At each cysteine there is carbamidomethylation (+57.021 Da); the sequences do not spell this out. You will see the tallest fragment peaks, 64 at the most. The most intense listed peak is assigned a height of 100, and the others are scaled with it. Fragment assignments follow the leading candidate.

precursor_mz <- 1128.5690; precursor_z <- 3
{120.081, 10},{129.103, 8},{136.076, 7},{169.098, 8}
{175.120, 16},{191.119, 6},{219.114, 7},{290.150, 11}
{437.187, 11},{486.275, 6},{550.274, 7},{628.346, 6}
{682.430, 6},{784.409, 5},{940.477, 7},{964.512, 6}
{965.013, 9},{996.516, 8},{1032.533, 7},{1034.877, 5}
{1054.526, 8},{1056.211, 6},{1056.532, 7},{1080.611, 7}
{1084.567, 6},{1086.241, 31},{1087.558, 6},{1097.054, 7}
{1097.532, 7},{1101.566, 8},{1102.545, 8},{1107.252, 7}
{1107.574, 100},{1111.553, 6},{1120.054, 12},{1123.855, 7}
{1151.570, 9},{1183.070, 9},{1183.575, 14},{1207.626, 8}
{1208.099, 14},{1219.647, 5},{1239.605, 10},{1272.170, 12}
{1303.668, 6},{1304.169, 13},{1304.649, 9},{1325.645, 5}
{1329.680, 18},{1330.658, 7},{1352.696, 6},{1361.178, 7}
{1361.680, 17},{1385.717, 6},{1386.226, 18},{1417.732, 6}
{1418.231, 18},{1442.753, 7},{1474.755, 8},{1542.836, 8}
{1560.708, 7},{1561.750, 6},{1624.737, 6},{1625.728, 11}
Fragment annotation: 120.081 = immonium F | 175.120 = y1 | 191.119 = a2 | 219.114 = b2 | 290.150 = b3 | 437.187 = b4 | 486.275 = b5-CH4SO | 550.274 = b5 | 682.430 = y6 | 964.512 = y19-CH4SO^2 | 965.013 = y19-CH4SO^2 iso1 | 996.516 = y19^2 | 1183.070 = y22^2 | 1183.575 = y22^2 iso1 | 1239.605 = y23^2 | 1303.668 = y24^2 | 1304.169 = y24^2 iso1 | 1361.178 = y25^2 | 1361.680 = y25^2 iso1 | 1385.717 = y26-CH4SO^2 | 1386.226 = y26-CH4SO^2 iso1 | 1417.732 = y26^2 | 1418.231 = y26^2 iso1
Proposed sequence: AFAM[Oxidation]IIDKLEEDISSSM[Oxidation]TNSTAASRPPVTLR (prob. 90%)
Mods: oxidation on M4 and oxidation on M17
Mass error: +3.0 ppm
Intensity explained: 34%
Backbone bonds with an ion: 11 of 30
Protein match: Poly(rC)-binding protein 2 (PCBP2, Q15366)
Residues: 71-101
Protein's organism: Homo sapiens
Observed mass: 3382.685 Da

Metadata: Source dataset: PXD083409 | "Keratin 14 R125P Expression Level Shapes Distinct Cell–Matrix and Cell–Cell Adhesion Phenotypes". Taxon: Homo sapiens. Sample details: material: integrin adhesion complexes from keratinocytes; time: 72 h culture; extract: DTBP-crosslinked integrin adhesion complex isolation, in-gel trypsin digestion. Proteins were digested with trypsin. The mass spectrometer was Q Exactive HF.